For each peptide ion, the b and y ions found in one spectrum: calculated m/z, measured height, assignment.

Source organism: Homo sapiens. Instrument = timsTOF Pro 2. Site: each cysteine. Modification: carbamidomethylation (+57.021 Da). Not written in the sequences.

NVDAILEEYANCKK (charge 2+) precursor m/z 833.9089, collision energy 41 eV
329.146	100	b3
400.183	77	b4
435.238	72	y3
513.267	72	b5
549.281	86	y4
620.318	60	y5
626.351	50	b6
755.393	34	b7
783.382	50	y6
912.424	44	y7
1041.467	67	y8
1154.551	92	y9
1267.635	89	y10
1453.699	45	y12

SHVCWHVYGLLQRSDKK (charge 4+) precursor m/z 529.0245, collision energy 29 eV
225.098	68	b2
275.208	70	y2
324.167	67	b3
404.171	60	b6++
453.706	69	b7++
484.197	33	b4
494.301	35	y8++
522.812	100	y9++
535.237	39	b8++
563.748	48	b9++
604.343	57	y10++
620.290	57	b10++
633.368	41	y5
653.878	52	y11++
670.277	35	b5
722.407	69	y12++
761.426	29	y6
807.336	43	b6
862.428	40	b14++
874.510	13	y7
895.462	38	y14++
906.404	33	b7
944.996	60	y15++
1207.679	23	y10

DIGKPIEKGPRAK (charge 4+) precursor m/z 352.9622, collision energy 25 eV
328.714	85	y6++
393.235	89	y7++
449.777	100	y8++
471.304	91	y4
498.303	88	y9++
528.325	60	y5
656.420	54	y6
785.463	62	y7

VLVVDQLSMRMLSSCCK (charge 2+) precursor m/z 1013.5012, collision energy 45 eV
554.206	84	y4
641.238	60	y5
754.322	96	y6
767.466	100	b7
1259.536	39	y10
1272.680	65	b11
1500.679	71	y12

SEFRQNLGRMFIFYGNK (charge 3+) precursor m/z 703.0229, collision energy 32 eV
381.680	76	b6++
481.241	42	y4
544.783	59	b9++
628.309	49	y5
683.838	68	b11++
740.380	100	b12++
741.393	39	y6
794.409	48	y13++
813.914	82	b13++
875.437	54	b7
895.446	99	b14++
923.956	50	b15++
932.458	53	b8
980.978	64	b16++
1019.502	30	y8

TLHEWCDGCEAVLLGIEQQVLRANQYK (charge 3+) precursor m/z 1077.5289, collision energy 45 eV
438.235	57	y3
667.320	44	b5
729.792	100	b12++
827.350	11	b6
892.500	67	y7
1056.480	58	b18++
1282.633	72	y22++
1375.673	66	y23++

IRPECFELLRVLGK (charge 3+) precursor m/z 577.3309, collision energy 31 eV
270.192	24	b2
286.698	31	y5++
317.218	39	y3
328.663	57	b5++
399.782	38	y7++
416.287	47	y4
464.303	44	y8++
466.718	29	b7++
496.288	26	b4
523.260	40	b8++
572.388	48	y5
579.802	6	b9++
656.318	49	b5
657.853	49	b10++
685.472	100	y6
707.387	39	b11++
730.900	38	y12++
763.929	68	b12++
792.440	34	b13++
798.556	41	y7
803.387	15	b6
927.599	32	y8
932.429	61	b7
1045.514	22	b8
1074.667	28	y9

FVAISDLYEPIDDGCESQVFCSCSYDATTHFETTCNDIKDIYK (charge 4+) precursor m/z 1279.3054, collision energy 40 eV
318.181	16	b3
633.324	100	b6
746.408	82	b7
909.472	85	b8
1038.514	99	b9

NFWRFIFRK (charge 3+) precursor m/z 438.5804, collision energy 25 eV
433.772	100	y6++
450.282	11	y3
526.811	47	y7++
563.366	42	y4
600.345	71	y8++
604.299	41	b4

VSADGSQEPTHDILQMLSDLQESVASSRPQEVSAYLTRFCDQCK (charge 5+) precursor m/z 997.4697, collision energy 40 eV
373.172	43	b4
435.202	63	y3
517.225	67	b6
669.302	46	b13++
725.844	100	b14++
731.334	48	y11++
789.873	83	b15++
855.394	56	b16++
911.936	99	b17++
955.452	66	b18++
1012.965	63	b19++
1069.507	12	b20++
1198.058	58	b22++
1202.063	67	y20++
1251.597	88	y21++
1326.626	47	b25++
1450.681	34	b14
1578.740	54	b15
1637.777	49	y28++

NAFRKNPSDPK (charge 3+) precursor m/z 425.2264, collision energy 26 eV
244.166	55	y2
333.156	49	b3
366.201	100	b6++
458.243	90	b8++
515.757	71	b9++
544.796	70	y9++
580.315	44	y10++
617.352	58	b5
731.395	59	b6

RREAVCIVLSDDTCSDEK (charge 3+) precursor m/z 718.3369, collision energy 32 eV
276.155	58	y2
391.182	28	y3
478.214	13	y4
492.774	42	b8++
549.316	79	b9++
592.832	97	b10++
650.346	54	b11++
707.859	58	b12++
739.293	67	y6
758.383	45	b13++
854.320	25	y7
881.914	15	b15++
885.472	32	b7
939.428	100	b16++
1003.949	28	b17++
1056.379	65	y9
1169.463	34	y10
1268.531	50	y11